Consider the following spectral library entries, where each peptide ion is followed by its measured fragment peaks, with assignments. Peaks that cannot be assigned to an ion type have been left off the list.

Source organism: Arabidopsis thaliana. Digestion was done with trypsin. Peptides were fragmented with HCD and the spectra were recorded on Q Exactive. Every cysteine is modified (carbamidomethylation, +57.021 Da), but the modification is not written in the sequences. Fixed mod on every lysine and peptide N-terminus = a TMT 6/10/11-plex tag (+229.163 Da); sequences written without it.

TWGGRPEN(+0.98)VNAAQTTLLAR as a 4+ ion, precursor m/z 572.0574
[112.086,3%] (Imm-R-NH3)
[158.093,8%] (y1-NH3+)
[175.119,22%] (y1+)
[185.129,2%] (int. LA)
[187.144,5%] (int. TL-CO)
[200.102,4%] (int. AQ)
[212.102,4%] (int. QT-H2O)
[215.138,4%] (int. TL)
[229.130,6%] (y2-NH3+)
[230.112,3%] (int. QT)
[230.169,25%] (tag ion)
[246.155,9%] (y2+)
[331.216,4%] (b1+)
[359.242,18%] (y3+)
[383.196,3%] (int. RPE)
[392.738,5%] (y7-H2O++)
[394.223,5%] (b5++)
[472.326,19%] (y4+)
[507.269,14%] (b7++)
[564.783,100%] (b8++)
[614.317,28%] (b9++)
[662.823,4%] (b10-NH3++)
[671.338,71%] (b10++)
[674.417,30%] (y6+)
[692.859,33%] (y13-NH3++)
[706.856,29%] (b11++)
[742.374,18%] (b12++)
[770.408,5%] (b5-NH3+)
[784.465,7%] (y7-H2O+)
[785.455,9%] (y7-NH3+)
[802.472,15%] (y7+)
[806.402,6%] (b13++)
Match confidence: 95%

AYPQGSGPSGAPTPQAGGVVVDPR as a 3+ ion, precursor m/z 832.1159
[175.122,14%] (y1+)
[198.128,3%] (int. PQ-CO)
[199.111,3%] (int. PT)
[224.107,5%] (int. SGP-H2O)
[226.124,10%] (int. PQ)
[230.174,18%] (tag ion)
[242.117,4%] (int. SGP)
[272.176,100%] (y2+)
[297.163,5%] (int. PQA)
[301.211,4%] (b1+)
[464.275,19%] (b2+)
[510.277,4%] (int. PQAGGV)
[689.387,9%] (b4+)
[746.420,6%] (b5+)
[798.468,5%] (y8+)
[822.427,3%] (y18-H2O++)
[822.944,5%] (y18-NH3++)
[823.447,7%] (y18-NH3++ M+1)
[869.503,6%] (y9+)
[872.460,5%] (b7-H2O+)
[890.474,12%] (b7+)
[1094.613,8%] (y11+)
[1131.587,6%] (b10+)
[1202.626,11%] (b11+)
[1292.720,5%] (y13+)
Match confidence: 99%

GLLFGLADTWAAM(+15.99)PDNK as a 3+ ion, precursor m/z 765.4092
[120.080,21%] (Imm-F)
[159.091,95%] (Imm-W)
[230.169,44%] (tag ion)
[351.699,15%] (y4++)
[376.274,33%] (y1+)
[490.318,46%] (y2+)
[513.358,20%] (b3+)
[660.426,12%] (b4+)
[702.393,100%] (y4+)
[717.443,34%] (b5+)
[785.431,20%] (y5-CH4SO+)
[802.538,9%] (a6+)
[830.531,32%] (b6+)
[849.433,10%] (y5+)
[856.472,16%] (y6-CH4SO+)
[901.568,23%] (b7+)
[927.506,13%] (y7-CH4SO+)
[1016.593,32%] (b8+)
[1099.636,20%] (b9-H2O+)
[1117.642,35%] (b9+)
Match confidence: 99%

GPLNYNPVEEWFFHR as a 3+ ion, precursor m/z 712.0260
[110.071,26%] (Imm-H)
[120.081,29%] (Imm-F)
[136.075,100%] (Imm-Y)
[159.091,18%] (Imm-W)
[175.119,30%] (y1+)
[230.168,46%] (tag ion)
[278.115,14%] (int. NY)
[287.191,22%] (b1+)
[469.332,10%] (a3+)
[497.324,25%] (b3+)
[611.370,86%] (b4+)
[774.434,22%] (b5+)
[792.402,14%] (y5+)
[888.482,26%] (b6+)
[1050.479,42%] (y7+)
[1246.614,16%] (y9+)
Match confidence: 99%

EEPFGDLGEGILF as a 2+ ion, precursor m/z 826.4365
[120.083,19%] (Imm-F)
[166.088,12%] (y1+)
[187.074,14%] (int. GE)
[230.174,29%] (tag ion)
[279.175,13%] (y2+)
[359.218,10%] (b1+)
[488.264,34%] (b2+)
[732.392,29%] (b4+)
[789.411,12%] (b5+)
[904.439,100%] (b6+)
[1260.615,41%] (b10+)
Match confidence: 99%